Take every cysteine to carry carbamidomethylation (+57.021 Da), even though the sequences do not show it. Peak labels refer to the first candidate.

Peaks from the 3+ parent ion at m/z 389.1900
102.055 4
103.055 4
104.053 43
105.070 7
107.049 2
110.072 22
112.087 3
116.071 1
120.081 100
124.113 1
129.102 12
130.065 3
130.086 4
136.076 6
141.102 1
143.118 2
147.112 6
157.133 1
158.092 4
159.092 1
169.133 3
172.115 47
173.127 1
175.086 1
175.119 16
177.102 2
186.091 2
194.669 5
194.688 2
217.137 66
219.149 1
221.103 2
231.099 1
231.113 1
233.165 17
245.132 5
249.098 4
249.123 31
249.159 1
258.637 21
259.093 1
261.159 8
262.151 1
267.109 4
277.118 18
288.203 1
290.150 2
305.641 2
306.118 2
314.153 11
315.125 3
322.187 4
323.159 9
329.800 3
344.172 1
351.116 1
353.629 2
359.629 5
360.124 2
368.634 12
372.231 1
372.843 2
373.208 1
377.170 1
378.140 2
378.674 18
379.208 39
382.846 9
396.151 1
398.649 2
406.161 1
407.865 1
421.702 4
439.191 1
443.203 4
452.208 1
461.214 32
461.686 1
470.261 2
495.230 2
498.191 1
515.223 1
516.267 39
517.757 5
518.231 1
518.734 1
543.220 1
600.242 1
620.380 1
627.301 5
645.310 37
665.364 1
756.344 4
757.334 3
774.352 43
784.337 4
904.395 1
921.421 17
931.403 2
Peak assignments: 102.055: imm. E, 104.053: imm. M, 110.072: imm. H, 112.087: imm. R-NH3, 120.081: imm. F, 158.092: y1-NH3, 175.119: y1, 217.137: a2, 231.099: int EE-CO, 233.165: int IF-CO, 245.132: b2, 249.098: int EH-H2O, 249.123: int FE-CO, 258.637: y4 2+, 259.093: int EE, 261.159: int IF, 267.109: int EH, 277.118: int FE, 314.153: y5-H2O 2+, 322.187: y2, 323.159: y5 2+, 378.140: int EEH-H2O, 378.674: y6-H2O 2+, 379.208: y3, 396.151: int EEH, 406.161: int FEE, 452.208: y7-H2O 2+, 461.214: y7 2+, 516.267: y4, 517.757: y8 2+, 543.220: int FEEH, 627.301: y5-H2O, 645.310: y5, 756.344: y6-H2O, 774.352: y6, 904.395: y7-NH3, 921.421: y7
ID: MIFEEHGFR
Assignment confidence: strong, 90%
Modified residues: none; Elemental formula: C53H76N14O14S; Intensity explained: 76%

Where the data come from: The material is from Homo sapiens. The sample: extract: depleted plasma, basic reversed-phase peptide fraction; fraction: 2. These are HCD spectra.